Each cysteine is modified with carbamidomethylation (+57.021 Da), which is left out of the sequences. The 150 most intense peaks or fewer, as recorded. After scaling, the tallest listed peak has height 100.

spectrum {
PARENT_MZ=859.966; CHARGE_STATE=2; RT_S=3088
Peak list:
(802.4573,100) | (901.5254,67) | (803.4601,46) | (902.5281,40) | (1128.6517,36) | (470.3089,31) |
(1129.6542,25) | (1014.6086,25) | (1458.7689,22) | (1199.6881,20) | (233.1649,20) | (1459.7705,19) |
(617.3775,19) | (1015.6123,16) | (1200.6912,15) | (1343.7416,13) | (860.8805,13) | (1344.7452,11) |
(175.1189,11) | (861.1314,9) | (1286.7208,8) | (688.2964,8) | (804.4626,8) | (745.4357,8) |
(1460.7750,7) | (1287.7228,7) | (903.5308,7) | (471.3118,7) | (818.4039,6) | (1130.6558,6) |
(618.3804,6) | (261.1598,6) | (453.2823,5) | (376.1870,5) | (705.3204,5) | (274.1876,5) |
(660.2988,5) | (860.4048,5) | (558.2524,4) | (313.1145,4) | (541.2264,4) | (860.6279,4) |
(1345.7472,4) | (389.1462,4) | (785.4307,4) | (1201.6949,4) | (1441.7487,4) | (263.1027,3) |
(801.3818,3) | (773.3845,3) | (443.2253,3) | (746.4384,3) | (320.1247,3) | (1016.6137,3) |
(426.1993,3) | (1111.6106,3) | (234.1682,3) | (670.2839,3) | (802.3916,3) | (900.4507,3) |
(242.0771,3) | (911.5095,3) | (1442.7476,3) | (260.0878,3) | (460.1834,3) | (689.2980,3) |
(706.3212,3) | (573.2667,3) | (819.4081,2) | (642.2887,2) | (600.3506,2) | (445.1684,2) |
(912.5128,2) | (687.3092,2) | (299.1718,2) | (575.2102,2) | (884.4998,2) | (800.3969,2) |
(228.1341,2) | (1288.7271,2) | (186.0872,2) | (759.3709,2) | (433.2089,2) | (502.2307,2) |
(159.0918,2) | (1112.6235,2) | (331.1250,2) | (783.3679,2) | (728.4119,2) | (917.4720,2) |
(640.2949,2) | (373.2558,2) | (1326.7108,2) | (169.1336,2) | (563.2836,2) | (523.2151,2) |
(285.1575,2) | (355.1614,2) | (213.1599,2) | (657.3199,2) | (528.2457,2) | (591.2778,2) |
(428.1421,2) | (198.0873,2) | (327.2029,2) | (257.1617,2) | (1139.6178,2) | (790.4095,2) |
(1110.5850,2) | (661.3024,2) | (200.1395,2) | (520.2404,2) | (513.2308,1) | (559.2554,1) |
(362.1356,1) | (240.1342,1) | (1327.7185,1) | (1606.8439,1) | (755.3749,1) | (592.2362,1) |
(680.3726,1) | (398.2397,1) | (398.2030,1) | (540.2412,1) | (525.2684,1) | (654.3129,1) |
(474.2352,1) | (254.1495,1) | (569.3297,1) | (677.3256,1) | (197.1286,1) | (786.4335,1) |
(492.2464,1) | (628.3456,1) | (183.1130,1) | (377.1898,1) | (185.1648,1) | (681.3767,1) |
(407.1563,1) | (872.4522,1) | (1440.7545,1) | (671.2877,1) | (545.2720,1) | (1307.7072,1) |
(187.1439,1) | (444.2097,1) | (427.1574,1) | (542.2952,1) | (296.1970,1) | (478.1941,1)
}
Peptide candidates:
1) LFDGSANLVGQFPVVR | 0.99
Modifications: none | Elemental formula: C79H123N21O22 | Theoretical neutral mass: 1717.9152 Da | Backbone bonds with an ion: 14 of 15 | Organism: Homo sapiens | Measured neutral mass: 1717.917 Da | Specificity: one end was not made by the enzyme | Residues the ladder does not order: L1-F2
Fragment matches: y7 (802.4573) | y8 (901.5254) | y7 iso1 (803.4601) | y8 iso1 (902.5281) | y10 (1128.6517) | y4 (470.3089) | y10 iso1 (1129.6542) | y9 (1014.6086) | y14 (1458.7689) | y11 (1199.6881) | a2 (233.1649) | y14 iso1 (1459.7705) | y5 (617.3775) | y9 iso1 (1015.6123) | y11 iso1 (1200.6912) | y13 (1343.7416) | y13 iso1 (1344.7452) | y1 (175.1189) | y12 (1286.7208) | b7-17 (688.2964) | y7 iso2 (804.4626) | y6 (745.4357) | y14 iso2 (1460.7750) | y12 iso1 (1287.7228) | y8 iso2 (903.5308) | y4 iso1 (471.3118) | b8 (818.4039) | y10 iso2 (1130.6558) | y5 iso1 (618.3804) | b2 (261.1598) | y4-17 (453.2823) | b3 (376.1870) | b7 (705.3204) | y2 (274.1876) | y13 iso2 (1345.7472) | y7-17 (785.4307) | y11 iso2 (1201.6949) | y14-17 (1441.7487) | internal-FD (263.1027) | b8-17 (801.3818) | y6 iso1 (746.4384) | internal-FDG (320.1247) | y9 iso2 (1016.6137) | a2 iso1 (234.1682) | b8-17 iso1 (802.3916) | b9-17 (900.4507) | internal-DGS-18 (242.0771) | y14-17 iso1 (1442.7476) | internal-DGS (260.0878) | b7-17 iso1 (689.2980) | b7 iso1 (706.3212) | b6-18 (573.2667) | b8 iso1 (819.4081) | y11^2 (600.3506) | b7-18 (687.3092) | internal-ANL (299.1718) | y8-17 (884.4998) | b8-18 (800.3969) | internal-NL (228.1341) | y12 iso2 (1288.7271) | internal-AN (186.0872) | b4 (433.2089) | b5-18 (502.2307) | internal-DGSA (331.1250) | y6-17 (728.4119) | b9 (917.4720) | y3 (373.2558) | y13-17 (1326.7108) | internal-PV-28 (169.1336) | a6 (563.2836) | internal-VGQ (285.1575) | internal-LV (213.1599) | b6 (591.2778) | internal-NLV (327.2029) | y2-17 (257.1617) | a8 (790.4095) | internal-NL-28 (200.1395) | b5 (520.2404) | y13-17 iso1 (1327.7185) | internal-ANLV (398.2397) | a7 (677.3256) | internal-PV (197.1286) | y7-17 iso1 (786.4335) | a5 (492.2464) | b3 iso1 (377.1898) | internal-LV-28 (185.1648) | internal-FDGS (407.1563) | y14-18 (1440.7545) | internal-PVV (296.1970)

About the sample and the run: Species of origin: Homo sapiens. The sample was digested using trypsin. Spectra were acquired by HCD fragmentation; the instrument was Orbitrap Fusion Lumos.